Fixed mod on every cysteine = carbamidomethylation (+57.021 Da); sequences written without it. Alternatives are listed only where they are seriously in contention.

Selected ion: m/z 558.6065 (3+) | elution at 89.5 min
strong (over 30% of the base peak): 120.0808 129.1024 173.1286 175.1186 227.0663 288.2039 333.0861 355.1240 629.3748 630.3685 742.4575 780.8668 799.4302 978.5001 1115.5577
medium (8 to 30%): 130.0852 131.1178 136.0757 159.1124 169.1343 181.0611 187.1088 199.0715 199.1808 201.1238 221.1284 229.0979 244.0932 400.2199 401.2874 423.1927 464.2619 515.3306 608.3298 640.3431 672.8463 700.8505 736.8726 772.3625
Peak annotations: 175.1186 = y1, 288.2039 = y2, 401.2874 = y3, 978.5001 = y8, 1115.5577 = y9, 700.8505 = y12(2+), 780.8668 = y13(2+), 772.3625 = y13-NH3(2+), 333.0861 = int CGD, 136.0757 = Imm-Y
Best hit: ICGDIHGQYNDLLR
ID confidence: secure
Also possible: none
Formula: C71H112N22O23S
Precursor mass error: -0.9 ppm
Explained intensity: 34%
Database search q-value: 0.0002
Protein: Serine/threonine-protein phosphatase PP1-alpha (gsp-1, Q27497)

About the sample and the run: The sample derives from Caenorhabditis elegans. The peptides result from digestion with trypsin. The fragmentation method was HCD, and the measurements were made on Q Exactive HF.